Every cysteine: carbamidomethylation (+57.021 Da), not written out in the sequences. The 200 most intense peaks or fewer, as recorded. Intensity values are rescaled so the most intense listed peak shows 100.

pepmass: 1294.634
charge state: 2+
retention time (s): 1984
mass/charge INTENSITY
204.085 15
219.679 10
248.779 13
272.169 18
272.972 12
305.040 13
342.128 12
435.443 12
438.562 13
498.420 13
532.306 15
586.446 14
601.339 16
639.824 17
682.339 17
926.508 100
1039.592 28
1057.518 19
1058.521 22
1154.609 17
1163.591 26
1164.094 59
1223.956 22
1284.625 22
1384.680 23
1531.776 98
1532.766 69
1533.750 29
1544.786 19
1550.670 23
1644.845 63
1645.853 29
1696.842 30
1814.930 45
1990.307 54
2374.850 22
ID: [Acetyl]-DFPEDGLKIFTEDLPEVESLPR [moderate, 70%] or DFPEDGLK[Acetyl]IFTEDLPEVESLPR [very weak, 20%]
The peaks do not settle the modification site.
From protein: Vam6/Vps39-like protein (VPS39, Q96JC1); Species: Homo sapiens; Measured neutral mass: 2587.253 Da
Explained peaks, taking the likeliest candidate: y2 272.169, int. PED 342.128, y5 601.339, y8 926.508, y9 1039.592, b9 1057.518, b9 M+1 1058.521, y10 1154.609, y12 1384.680, y13 1531.776, y13 M+1 1532.766, y14 1644.845, y14 M+1 1645.853

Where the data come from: Organism(s): Homo sapiens. Sample details: run type: fraction series; strain: Jurkat; material: cell lysate; extract: ubiquitinated peptides (COFRADIC enrichment); method: Q Exactive. The digestion used trypsin. Fragmented by HCD.